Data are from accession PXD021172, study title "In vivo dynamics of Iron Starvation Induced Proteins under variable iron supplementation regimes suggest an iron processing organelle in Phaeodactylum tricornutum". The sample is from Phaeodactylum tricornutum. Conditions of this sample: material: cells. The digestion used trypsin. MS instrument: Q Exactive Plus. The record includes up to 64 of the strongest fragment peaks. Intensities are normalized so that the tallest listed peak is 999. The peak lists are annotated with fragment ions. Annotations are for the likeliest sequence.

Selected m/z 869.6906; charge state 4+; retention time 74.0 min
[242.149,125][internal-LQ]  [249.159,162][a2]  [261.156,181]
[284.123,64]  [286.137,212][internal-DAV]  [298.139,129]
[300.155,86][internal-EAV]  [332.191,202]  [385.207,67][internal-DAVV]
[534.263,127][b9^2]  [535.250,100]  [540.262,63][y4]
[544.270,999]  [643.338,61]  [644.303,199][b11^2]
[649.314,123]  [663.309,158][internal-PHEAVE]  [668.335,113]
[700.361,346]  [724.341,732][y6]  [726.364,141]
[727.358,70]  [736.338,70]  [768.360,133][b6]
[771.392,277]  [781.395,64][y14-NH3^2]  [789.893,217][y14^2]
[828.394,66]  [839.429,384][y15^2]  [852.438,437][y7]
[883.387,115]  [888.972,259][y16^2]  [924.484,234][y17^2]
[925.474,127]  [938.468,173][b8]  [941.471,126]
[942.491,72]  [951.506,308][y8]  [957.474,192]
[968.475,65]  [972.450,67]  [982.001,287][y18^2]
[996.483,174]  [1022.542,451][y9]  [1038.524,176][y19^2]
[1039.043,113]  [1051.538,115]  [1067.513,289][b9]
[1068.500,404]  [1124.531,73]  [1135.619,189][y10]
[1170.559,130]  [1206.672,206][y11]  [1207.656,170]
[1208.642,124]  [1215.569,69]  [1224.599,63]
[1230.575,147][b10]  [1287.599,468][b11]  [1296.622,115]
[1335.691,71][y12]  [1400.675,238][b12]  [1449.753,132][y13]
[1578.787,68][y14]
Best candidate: YLQPHEAVEYGLIDAVVENEALAVKPSFMSR (prob. 90%)
Modifications: none
Molecular formula: C157H243N39O48S
Calculated monoisotopic mass: 3474.7493 Da
Mass error: -4.6 ppm
Intensity explained: 57%
Cleavages seen: 20 of 30
Protein match: ATP-dependent Clp protease proteolytic subunit (PTTT1_LOCUS45528, A0A8J9TC99)
Measured neutral mass: 3474.733 Da
Order not fixed by the main ion series: Y1-E6, A7-V8, P26-S27, F28-R31